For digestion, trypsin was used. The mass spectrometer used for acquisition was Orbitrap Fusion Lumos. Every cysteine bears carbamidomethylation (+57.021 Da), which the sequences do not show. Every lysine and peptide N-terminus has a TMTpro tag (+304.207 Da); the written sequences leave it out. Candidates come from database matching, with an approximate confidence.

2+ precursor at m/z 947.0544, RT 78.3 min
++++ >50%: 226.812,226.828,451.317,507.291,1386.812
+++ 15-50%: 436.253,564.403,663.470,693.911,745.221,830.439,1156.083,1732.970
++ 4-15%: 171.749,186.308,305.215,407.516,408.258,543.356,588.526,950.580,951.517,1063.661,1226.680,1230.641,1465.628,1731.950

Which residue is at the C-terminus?
Lysine (K).

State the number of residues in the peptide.
A total of 12 residues.

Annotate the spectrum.
y1 +K (451.32), y2 +L (564.40), y3 +V (663.47), y6 +SAE (950.58), y7 +I (1063.66), y10 +PPQ[+0.9840] (1386.81), y10^2 (693.91), b1 +M (436.25), b2 +A (507.29), b5 +PPQ[+0.9840] (830.44), b9 (1230.64), a1 (408.26), cleaved tag (305.22)

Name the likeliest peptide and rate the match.
MAPPQ[+0.9840]ISAEVLK - 95%

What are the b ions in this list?
b1, b2, b5 and b9.